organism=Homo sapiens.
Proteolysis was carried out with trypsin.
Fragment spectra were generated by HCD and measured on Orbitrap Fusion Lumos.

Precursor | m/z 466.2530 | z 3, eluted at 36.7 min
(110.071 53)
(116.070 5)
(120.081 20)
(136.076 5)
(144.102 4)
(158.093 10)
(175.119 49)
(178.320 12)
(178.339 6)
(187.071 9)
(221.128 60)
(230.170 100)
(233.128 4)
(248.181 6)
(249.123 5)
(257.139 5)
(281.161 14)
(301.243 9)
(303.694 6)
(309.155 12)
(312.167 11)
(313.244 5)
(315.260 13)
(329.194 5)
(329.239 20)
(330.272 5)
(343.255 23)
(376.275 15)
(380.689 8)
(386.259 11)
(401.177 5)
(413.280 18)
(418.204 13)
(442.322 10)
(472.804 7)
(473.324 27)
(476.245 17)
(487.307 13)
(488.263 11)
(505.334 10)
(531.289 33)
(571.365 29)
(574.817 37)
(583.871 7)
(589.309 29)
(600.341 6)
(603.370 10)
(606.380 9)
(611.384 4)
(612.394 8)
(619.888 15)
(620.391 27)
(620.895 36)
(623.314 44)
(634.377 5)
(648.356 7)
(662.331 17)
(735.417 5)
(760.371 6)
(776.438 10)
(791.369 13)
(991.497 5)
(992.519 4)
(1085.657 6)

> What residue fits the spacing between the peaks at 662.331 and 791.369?
Peak-to-peak difference 129.038; matches glutamate (E), residue mass 129.043.

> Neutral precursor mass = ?
Subtract 1.00728 from the m/z and multiply the result by 3: 1395.737 Da.

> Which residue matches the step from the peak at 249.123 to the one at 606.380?
The observed gap, 357.257, agrees with the residue mass of lysine (K) with a TMT 6/10/11-plex tag, 357.258.

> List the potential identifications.
#1 TFK(tmt)EMLQDR 0.99

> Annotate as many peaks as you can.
{"immonium F": 120.081, "y1-NH3+": 158.093, "y1+": 175.119, "a2+": 221.128, "tag ion": 230.170, "b2+": 249.123, "y4-H2O++": 257.139, "b3++": 303.694, "y3-NH3+": 401.177, "y3+": 418.204, "y4+": 531.289, "y7++": 574.817, "b3+": 606.380, "internal FK(tmt)E": 634.377, "y8++": 648.356, "y5+": 662.331, "b4+": 735.417, "y6+": 791.369}

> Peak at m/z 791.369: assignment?
m/z: 791.369 | Ion: y6+ | Description: the last 6 residues (EMLQDR), charge 1+

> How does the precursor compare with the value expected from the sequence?
Error -0.8 ppm vs. calculated m/z 466.2534.

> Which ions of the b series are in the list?
b2, b3 and b4.

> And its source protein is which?
LIM domain only protein 7 (LMO7, Q8WWI1), residues 780 to 788.